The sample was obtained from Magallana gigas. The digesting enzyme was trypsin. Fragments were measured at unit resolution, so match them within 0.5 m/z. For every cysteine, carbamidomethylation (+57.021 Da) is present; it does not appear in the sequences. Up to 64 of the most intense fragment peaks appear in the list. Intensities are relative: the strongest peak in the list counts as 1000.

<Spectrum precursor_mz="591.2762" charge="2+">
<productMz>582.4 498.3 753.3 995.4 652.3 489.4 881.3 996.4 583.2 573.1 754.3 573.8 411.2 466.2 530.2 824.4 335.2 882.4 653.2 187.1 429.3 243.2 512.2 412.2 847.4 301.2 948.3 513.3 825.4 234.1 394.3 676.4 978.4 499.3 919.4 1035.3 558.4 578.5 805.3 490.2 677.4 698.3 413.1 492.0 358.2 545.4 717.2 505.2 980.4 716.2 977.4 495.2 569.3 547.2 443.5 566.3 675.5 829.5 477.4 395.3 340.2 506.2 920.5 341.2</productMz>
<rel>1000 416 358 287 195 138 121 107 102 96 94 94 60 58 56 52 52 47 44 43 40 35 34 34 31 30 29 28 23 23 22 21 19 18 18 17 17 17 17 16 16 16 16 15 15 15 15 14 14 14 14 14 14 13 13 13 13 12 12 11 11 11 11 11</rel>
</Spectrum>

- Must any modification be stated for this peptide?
  No, there is none to report.

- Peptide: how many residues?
  Peptide length = 12 residues.

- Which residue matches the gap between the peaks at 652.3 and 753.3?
  Spacing 101.0 -> threonine (T), residue mass 101.0.

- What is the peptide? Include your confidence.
  SVNGATGEMTSK
Chance of being right: 99%

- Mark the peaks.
  234.1 = y2 | 335.2 = y3 | 466.2 = y4 | 652.3 = y6 | 753.3 = y7 | 824.4 = y8 | 881.3 = y9 | 995.4 = y10 | 498.3 = y10^2 | 187.1 = b2 | 301.2 = b3 | 429.3 = b5 | 530.2 = b6 | 847.4 = b9 | 948.3 = b10 | 489.4 = y10-H2O^2 | 411.2 = b5-H2O | 512.2 = b6-H2O | 582.4 = precursor-H2O^2 | 653.2 = y6 M+1 | 754.3 = y7 M+1 | 825.4 = y8 M+1 | 882.4 = y9 M+1 | 996.4 = y10 M+1